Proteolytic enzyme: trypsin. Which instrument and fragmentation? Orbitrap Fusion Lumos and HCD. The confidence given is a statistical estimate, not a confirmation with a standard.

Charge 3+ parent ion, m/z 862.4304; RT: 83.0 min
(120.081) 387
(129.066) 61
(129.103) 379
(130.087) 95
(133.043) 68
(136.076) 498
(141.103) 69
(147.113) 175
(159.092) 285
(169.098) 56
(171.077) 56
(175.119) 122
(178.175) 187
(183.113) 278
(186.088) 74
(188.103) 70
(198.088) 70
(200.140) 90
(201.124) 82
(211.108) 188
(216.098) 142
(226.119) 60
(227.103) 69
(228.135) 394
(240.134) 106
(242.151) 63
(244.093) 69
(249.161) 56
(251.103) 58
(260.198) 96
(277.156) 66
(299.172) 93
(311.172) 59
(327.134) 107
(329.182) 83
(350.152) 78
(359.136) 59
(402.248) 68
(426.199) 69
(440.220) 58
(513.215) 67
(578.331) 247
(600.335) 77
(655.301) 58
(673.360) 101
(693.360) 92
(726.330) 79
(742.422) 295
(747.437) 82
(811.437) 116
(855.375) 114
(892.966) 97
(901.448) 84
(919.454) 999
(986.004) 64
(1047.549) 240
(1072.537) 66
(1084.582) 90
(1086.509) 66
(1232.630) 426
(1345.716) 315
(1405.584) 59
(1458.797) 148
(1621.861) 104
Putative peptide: LNTNGDWYYILGQKPEDGGGFLK
Assignment confidence: 99%
Other candidates: none close
PTMs: none; Molecular formula: C119H173N29O36; Precursor error: +3.7 ppm; Share of listed intensity explained: 74%; Bond coverage: 14 of 22; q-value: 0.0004; Specificity: one end was not made by the enzyme; Residues whose order the peaks leave open: L1-N2, N4-D6, G12-Q13, P15-E16, G18-F21
Marked peaks:
147.113 → y_1
260.198 → y_2
578.331 → y_6
693.360 → y_7
919.454 → y_9
1047.549 → y_10
1232.630 → y_12
1345.716 → y_13
673.360 → y_13(2+)
1458.797 → y_14
1621.861 → y_15
811.437 → y_15(2+)
892.966 → y_16(2+)
986.004 → y_17(2+)
228.135 → b_2
329.182 → b_3
129.103 → y_1-18
130.087 → y_1-17
901.448 → y_9-18
211.108 → b_2-17
311.172 → b_3-18
426.199 → b_4-17
200.140 → a_2
186.088 → int(GQ)
188.103 → int(NT-28)
198.088 → int(NT-18)
216.098 → int(NT)
227.103 → int(PE)
249.161 → int(YI-28)
277.156 → int(YI)
299.172 → int(LGQ)
327.134 → int(YY)
350.152 → int(WY)
359.136 → int(GDW)
440.220 → int(YYI)
513.215 → int(WYY)
120.081 → immonium F
136.076 → immonium Y
159.092 → immonium W